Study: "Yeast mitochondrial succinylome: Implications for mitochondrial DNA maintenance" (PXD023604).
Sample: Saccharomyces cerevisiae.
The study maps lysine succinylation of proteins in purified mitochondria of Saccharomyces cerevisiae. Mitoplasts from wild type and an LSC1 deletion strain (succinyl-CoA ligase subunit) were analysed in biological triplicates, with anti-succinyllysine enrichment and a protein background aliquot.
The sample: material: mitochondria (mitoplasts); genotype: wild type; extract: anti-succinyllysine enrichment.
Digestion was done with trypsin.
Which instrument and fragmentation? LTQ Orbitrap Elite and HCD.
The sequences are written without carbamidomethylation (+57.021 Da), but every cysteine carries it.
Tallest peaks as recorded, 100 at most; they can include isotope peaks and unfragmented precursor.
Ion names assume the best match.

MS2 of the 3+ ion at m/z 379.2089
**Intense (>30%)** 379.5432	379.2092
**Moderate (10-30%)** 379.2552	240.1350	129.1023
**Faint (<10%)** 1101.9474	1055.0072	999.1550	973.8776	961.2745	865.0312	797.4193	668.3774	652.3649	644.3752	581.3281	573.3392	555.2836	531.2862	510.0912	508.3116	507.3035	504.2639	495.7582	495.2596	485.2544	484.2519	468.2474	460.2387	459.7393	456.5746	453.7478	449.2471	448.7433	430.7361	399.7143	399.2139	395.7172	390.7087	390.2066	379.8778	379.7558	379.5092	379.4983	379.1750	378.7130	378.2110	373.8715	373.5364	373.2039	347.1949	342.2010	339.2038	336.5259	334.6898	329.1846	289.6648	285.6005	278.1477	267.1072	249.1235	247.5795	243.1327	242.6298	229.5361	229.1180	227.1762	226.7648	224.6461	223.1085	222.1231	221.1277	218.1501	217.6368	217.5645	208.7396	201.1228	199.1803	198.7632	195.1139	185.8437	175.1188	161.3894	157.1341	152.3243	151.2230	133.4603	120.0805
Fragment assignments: y2 +AK (218.1501) | y3 +E (347.1949) | y4 +H (484.2519) | y4(2+) (242.6298) | y5 +A (555.2836) | y5(2+) (278.1477) | y6 +L (668.3774) | y6(2+) (334.6898) | y7 +E (797.4193) | y7(2+) (399.2139) | y8(2+) +V (448.7433) | y9(3+) +K (342.2010) | b2 +[-17.0265]-QK (240.1350) | b3 +V (339.2038) | b4 +E (468.2474) | b5 +L (581.3281) | b6 +A (652.3649) | b8(2+) +HE (459.7393) | b9(2+) +A (495.2596) | y1-H2O (129.1023) | y2-NH3 (201.1228) | y3-H2O (329.1846) | y7-H2O(2+) (390.2066) | b2-H2O (222.1231) | b2-NH3 (223.1085) | p-H2O(3+) (373.2039) | p(3+) (379.2092) | int. VE (229.1180) | int. EL (243.1327) | int. HE (267.1072) | p-H2O(3+)+i (373.5364) | p-H2O(3+)+2i (373.8715) | y7-H2O(2+)+i (390.7087) | y7(2+)+i (399.7143) | y8(2+)+i (449.2471) | b8(2+)+i (460.2387) | y4+i (485.2544) | b9(2+)+i (495.7582)
Suggested sequence: [-17.0265]-QKVELAHEAK
Match confidence: confident, 99%
PTMs: cyclisation to pyroglutamate on the N-terminus
Elemental formula: C50H82N14O16
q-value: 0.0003
Organism: Saccharomyces cerevisiae
Measured neutral mass: 1134.605 Da
Residues whose order the peaks leave open: none